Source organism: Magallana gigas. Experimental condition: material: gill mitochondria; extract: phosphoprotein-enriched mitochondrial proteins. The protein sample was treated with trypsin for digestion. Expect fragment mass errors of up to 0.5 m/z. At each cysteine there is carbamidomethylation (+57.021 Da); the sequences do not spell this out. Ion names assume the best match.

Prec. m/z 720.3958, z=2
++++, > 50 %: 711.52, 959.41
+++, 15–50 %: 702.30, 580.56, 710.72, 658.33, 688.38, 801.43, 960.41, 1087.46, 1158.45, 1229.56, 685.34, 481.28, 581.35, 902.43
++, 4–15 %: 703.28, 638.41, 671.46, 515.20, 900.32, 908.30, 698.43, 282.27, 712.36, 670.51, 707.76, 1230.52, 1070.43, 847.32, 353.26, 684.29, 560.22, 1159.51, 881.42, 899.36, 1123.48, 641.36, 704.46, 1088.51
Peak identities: {"560.22": "y5+", "688.38": "y6+ +Q", "801.43": "y7+ +I", "902.43": "y8+ +T", "959.41": "y9+ +G", "1087.46": "y10+ +Q", "1158.45": "y11+ +A", "1229.56": "y12+ +A", "282.27": "b3+ +PLA", "353.26": "b4+ +A", "481.28": "b5+ +Q", "1123.48": "b11+", "1070.43": "y10-NH3+", "711.52": "prec-H2O++", "960.41": "y9+ M+1", "1088.51": "y10+ M+1", "1159.51": "y11+ M+1", "1230.52": "y12+ M+1"}
Assignment: PLAAQGTIQQDVAK - secure
Precursor mass error: -0.7 ppm; Bond coverage: 9 of 13; Measured neutral mass: 1438.777 Da; Residues whose order the peaks leave open: P1-L2, Q10-D11, V12-K14